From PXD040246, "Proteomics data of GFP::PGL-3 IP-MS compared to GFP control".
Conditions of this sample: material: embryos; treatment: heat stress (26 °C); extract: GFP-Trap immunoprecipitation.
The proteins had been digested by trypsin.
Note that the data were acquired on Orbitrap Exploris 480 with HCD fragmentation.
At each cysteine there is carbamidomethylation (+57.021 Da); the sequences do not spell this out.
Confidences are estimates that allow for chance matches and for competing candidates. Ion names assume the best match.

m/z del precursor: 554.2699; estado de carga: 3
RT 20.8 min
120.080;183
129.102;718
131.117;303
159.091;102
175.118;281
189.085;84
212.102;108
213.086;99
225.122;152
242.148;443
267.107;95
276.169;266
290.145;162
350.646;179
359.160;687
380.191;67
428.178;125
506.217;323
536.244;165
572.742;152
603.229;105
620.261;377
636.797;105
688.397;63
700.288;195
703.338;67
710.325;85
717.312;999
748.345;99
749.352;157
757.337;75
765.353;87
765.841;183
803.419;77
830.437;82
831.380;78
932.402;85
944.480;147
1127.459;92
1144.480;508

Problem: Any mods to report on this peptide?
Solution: None.

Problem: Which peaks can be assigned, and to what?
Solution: 175.12 -> y(1) +R; 290.15 -> y(2) +D; 506.22 -> y(4) +SE; 620.26 -> y(5) +N; 717.31 -> y(6) +P; 359.16 -> y(6)^2+; 932.40 -> y(8) +TN; 1144.48 -> y(10) +PD; 572.74 -> y(10)^2+; 636.80 -> y(11)^2+ +K; 710.33 -> y(12)^2+ +F; 242.15 -> b(2) +IQ; 830.44 -> b(7); 944.48 -> b(8) +N; 603.23 -> y(5)-17; 700.29 -> y(6)-17; 350.65 -> y(6)-17^2+; 1127.46 -> y(10)-17; 765.35 -> y(13)-18^2+; 765.84 -> y(13)-17^2+; 225.12 -> b(2)-17; 212.10 -> int(NP); 213.09 -> int(PD); 276.17 -> int(FK); 428.18 -> int(PDTN); 120.08 -> F immonium

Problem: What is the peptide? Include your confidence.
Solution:
#1 IQFKPDTNPNSEDR (confidence 0.99)

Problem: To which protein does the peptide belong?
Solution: K Homology domain-containing protein (fubl-2, Q23487), residues 273 to 286.

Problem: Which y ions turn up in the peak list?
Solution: y1, y2, y4, y5, y6, y8, y10, y11 and y12.